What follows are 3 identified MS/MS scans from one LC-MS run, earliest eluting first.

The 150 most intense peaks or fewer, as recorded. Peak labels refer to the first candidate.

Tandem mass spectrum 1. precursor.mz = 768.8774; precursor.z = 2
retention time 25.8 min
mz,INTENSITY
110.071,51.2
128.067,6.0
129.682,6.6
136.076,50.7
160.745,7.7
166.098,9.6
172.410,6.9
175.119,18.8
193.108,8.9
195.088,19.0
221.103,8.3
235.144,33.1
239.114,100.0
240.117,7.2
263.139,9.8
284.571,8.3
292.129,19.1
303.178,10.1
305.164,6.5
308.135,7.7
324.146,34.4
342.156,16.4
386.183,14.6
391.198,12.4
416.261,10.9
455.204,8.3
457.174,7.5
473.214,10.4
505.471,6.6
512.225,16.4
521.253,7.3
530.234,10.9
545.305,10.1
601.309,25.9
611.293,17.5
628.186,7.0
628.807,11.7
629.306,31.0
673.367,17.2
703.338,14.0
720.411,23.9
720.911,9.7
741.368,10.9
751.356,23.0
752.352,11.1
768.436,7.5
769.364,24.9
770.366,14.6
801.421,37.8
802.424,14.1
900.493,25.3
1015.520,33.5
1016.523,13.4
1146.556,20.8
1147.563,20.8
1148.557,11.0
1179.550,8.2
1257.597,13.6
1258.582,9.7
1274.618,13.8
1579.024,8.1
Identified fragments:
| m/z | ion |
|---|---|
| 175.119 | y1 |
| 303.178 | y2 |
| 416.261 | y3 |
| 545.305 | y4 |
| 673.367 | y5 |
| 801.421 | y6 |
| 900.493 | y7 |
| 1015.520 | y8 |
| 1146.556 | y9 |
| 1274.618 | y10 |
| 263.139 | b2 |
| 391.198 | b3 |
| 1257.597 | y10-NH3 |
| 628.807 | y10-H2O^2 |
| 235.144 | a2 |
| 136.076 | imm. Y |
| 802.424 | y6 M+1 |
| 1016.523 | y8 M+1 |
| 1147.563 | y9 M+1 |
| 1148.557 | y9 M+2 |
Rank 1: VYQMDVQQELQR (prob. 99%)
Monoisotopic mass: 1535.7402 Da; Bond coverage: 10 of 11

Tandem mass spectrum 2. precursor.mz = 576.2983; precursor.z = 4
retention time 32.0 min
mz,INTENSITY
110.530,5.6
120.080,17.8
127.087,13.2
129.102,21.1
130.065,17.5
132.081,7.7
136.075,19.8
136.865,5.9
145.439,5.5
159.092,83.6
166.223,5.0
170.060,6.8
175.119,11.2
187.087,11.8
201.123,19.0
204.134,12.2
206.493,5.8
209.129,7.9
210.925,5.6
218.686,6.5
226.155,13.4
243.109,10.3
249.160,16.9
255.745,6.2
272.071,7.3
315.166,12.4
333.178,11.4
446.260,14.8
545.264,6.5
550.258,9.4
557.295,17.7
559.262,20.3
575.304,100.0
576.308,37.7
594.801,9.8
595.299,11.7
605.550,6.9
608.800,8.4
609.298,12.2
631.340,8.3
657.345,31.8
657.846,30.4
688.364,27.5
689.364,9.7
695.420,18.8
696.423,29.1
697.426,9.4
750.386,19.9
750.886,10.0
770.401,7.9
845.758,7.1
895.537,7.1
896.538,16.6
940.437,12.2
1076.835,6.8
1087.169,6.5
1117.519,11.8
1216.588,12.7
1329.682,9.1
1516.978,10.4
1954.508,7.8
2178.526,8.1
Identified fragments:
| m/z | ion |
|---|---|
| 204.134 | y2 |
| 333.178 | y3 |
| 446.260 | y4 |
| 631.340 | y6 |
| 688.364 | y7 |
| 1117.519 | b9 |
| 559.262 | b9^2 |
| 1216.588 | b10 |
| 608.800 | b10^2 |
| 1329.682 | b11 |
| 657.345 | b17^3 |
| 129.102 | y1-H2O |
| 315.166 | y3-H2O |
| 770.401 | y8-NH3 |
| 550.258 | b9-H2O^2 |
| 249.160 | a2 |
| 243.109 | int(GNA) |
| 136.075 | imm. Y |
| 159.092 | imm. W |
| 609.298 | b10^2 M+1 |
| 689.364 | y7 M+1 |
Rank 1: YLKTEHESEVLWVGNAIEGK (prob. 90%)
Monoisotopic mass: 2301.1641 Da; Bond coverage: 8 of 19

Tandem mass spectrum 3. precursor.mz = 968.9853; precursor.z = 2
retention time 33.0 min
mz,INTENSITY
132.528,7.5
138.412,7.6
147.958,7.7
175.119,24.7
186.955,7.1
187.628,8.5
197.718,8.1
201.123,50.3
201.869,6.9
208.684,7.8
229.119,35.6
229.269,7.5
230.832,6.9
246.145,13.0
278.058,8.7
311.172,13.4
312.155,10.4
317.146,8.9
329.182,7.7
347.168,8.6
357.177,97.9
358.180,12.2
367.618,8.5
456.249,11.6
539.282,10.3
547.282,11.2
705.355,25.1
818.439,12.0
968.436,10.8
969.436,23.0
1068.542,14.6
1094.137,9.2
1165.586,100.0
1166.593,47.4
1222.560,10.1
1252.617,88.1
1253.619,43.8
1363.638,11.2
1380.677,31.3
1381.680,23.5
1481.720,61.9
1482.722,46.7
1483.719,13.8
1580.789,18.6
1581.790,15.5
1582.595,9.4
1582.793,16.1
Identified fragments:
| m/z | ion |
|---|---|
| 175.119 | y1 |
| 347.168 | y3 |
| 547.282 | y5 |
| 705.355 | y7 |
| 818.439 | y8 |
| 1580.789 | y15 |
| 229.119 | b2 |
| 357.177 | b3 |
| 201.123 | a2 |
| 329.182 | a3 |
| 358.180 | b3 M+1 |
| 1581.790 | y15 M+1 |
| 1582.793 | y15 M+2 |
Rank 1: DLQM[Oxidation]IQSLSSLSASLGDR (prob. 90%)
Monoisotopic mass: 1935.9572 Da; Bond coverage: 7 of 17

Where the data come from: For digestion, trypsin was used. For these measurements the instrument was Q Exactive.